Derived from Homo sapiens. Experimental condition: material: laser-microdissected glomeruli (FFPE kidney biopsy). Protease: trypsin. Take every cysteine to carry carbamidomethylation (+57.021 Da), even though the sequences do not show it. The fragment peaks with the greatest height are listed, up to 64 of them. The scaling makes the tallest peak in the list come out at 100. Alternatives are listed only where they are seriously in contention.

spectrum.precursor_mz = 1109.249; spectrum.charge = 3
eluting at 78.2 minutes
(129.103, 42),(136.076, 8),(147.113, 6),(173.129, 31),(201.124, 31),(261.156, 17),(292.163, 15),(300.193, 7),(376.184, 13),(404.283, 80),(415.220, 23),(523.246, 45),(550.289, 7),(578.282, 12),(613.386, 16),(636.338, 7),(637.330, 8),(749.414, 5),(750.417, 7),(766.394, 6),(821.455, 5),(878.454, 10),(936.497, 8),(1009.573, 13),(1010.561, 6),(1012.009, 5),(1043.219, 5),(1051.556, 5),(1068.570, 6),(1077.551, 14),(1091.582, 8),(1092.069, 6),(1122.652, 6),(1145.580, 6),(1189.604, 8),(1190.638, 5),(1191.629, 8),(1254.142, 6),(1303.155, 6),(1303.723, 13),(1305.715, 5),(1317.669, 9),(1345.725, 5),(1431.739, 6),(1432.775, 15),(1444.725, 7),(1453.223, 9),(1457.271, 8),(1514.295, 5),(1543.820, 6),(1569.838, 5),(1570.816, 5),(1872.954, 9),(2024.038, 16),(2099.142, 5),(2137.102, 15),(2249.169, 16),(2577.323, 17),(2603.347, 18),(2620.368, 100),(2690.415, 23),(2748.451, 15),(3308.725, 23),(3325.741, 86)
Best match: SIVDYKPNLDLLEQQHQ(deam)LIQEALIFDNK (prob. 98%)
Modified residues: deamidation on Q17 | Theoretical neutral mass: 3324.7242 Da | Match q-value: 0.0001 | Observed mass: 3324.725 Da | Order not fixed by the main ion series: S1-I2, P7-D10, L11-Q15, Q20-A22
Assigned peaks: y22 at 2620.37 | precursor at 3325.74 | y4 at 523.25 | y1-18 at 129.10 | b2 at 201.12 | a2 at 173.13 | b23 at 2690.42 | b4 at 415.22 | y22-17 at 2603.35 | y2 at 261.16 | b22 at 2577.32 | b19 at 2249.17 | int. YK at 292.16 | y23 at 2748.45 | y12 at 1432.78 | y9 at 1077.55 | y11 at 1303.72 | y3 at 376.18 | b5 at 578.28 | immonium Y at 136.08 | y5 at 636.34 | a5 at 550.29 | b3 at 300.19 | b18(2+) at 1068.57 | b10 at 1145.58 | y1 at 147.11 | b23(2+) at 1345.73 | y13 at 1569.84 | y6 at 749.41 | y10 at 1190.64 | b17(2+) at 1012.01